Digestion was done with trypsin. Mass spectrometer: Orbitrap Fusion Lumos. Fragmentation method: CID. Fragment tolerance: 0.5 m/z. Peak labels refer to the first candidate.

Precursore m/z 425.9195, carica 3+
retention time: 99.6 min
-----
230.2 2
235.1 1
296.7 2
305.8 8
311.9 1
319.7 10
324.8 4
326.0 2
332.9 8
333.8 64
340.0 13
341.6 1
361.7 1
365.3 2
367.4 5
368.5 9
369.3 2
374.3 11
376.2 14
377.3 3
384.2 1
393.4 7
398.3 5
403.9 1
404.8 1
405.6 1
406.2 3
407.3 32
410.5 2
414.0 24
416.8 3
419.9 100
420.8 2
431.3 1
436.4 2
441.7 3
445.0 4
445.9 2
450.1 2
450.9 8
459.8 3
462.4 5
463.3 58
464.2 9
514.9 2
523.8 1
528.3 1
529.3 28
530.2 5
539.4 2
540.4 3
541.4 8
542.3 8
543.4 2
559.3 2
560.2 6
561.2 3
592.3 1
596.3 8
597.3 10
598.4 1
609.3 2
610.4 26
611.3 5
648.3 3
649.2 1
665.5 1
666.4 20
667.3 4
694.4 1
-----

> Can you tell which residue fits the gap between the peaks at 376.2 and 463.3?
Observed 87.1, residue mass 87.0, matched to serine (S).

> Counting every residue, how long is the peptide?
The peptide is 7 residues long.

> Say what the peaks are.
376.2 is y1 +K[TMT6plex]; 463.3 is y2 +S; 610.4 is y3 +F; 374.3 is y4 2+ +H; 529.3 is b3 +[TMT6plex]-ALD; 666.4 is b4 +H; 333.8 is b4 2+; 407.3 is b5 2+ +F; 450.9 is b6 2+ +S; 648.3 is b4-H2O; 419.9 is p-H2O 3+; 377.3 is y1 iso1; 464.2 is y2 iso1; 530.2 is b3 iso1; 611.3 is y3 iso1; 649.2 is b4-H2O iso1; 667.3 is b4 iso1

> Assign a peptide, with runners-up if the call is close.
[TMT6plex]-ALDHFSK[TMT6plex], probability 98%

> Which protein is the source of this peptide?
Peroxisomal acyl-coenzyme A oxidase 3 (Acox3, Q63448), residues 365 to 371.

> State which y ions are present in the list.
y1, y2, y3 and y4.

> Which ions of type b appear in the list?
b3, b4, b5 and b6.